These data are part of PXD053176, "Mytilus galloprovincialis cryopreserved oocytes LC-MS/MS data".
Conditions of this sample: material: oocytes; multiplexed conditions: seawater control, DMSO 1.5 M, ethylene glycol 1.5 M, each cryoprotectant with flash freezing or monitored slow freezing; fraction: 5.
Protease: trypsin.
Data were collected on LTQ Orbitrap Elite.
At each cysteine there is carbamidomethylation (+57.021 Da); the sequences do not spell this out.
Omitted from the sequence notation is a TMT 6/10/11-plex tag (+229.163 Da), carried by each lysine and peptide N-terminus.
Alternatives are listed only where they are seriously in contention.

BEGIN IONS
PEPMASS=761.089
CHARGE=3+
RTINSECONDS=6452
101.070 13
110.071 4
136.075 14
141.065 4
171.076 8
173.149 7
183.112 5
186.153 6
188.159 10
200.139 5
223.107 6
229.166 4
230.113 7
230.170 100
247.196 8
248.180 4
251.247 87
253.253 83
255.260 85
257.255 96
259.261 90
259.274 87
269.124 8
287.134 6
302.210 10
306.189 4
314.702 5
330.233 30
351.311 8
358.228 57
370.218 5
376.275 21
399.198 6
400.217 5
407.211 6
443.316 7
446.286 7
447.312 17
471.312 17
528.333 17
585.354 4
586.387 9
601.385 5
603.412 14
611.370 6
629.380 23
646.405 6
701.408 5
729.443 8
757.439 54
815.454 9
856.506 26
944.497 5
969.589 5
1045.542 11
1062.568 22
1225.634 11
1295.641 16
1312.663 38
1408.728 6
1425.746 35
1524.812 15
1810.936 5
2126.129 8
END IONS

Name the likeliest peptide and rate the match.
QLGTQVLSYTENDRAK
Assignment confidence: 99%

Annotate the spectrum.
y1 = 376.275, y2 = 447.312, y3 = 603.412, y3²⁺ = 302.210, y7 = 1062.568, y8 = 1225.634, y9 = 1312.663, y10 = 1425.746, y11 = 1524.812, y14 = 1810.936, b1 = 358.228, b2 = 471.312, b3 = 528.333, b4 = 629.380, b5 = 757.439, b6 = 856.506, b7 = 969.589, y3-NH3 = 586.387, y4-NH3 = 701.408, y5-NH3 = 815.454, y6-NH3 = 944.497, y7-NH3 = 1045.542, y9-NH3 = 1295.641, y10-NH3 = 1408.728, b4-H2O = 611.370, a1 = 330.233, a2 = 443.316, a4 = 601.385, a5 = 729.443, int(GTQ-H2O) = 269.124, int(GTQ) = 287.134, int(LGTQ) = 400.217, Imm-Q = 101.070, Imm-Y = 136.075, cleaved tag = 230.170

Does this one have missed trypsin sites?
1, C-terminal to R14.

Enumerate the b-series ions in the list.
b1, b2, b3, b4, b5, b6 and b7.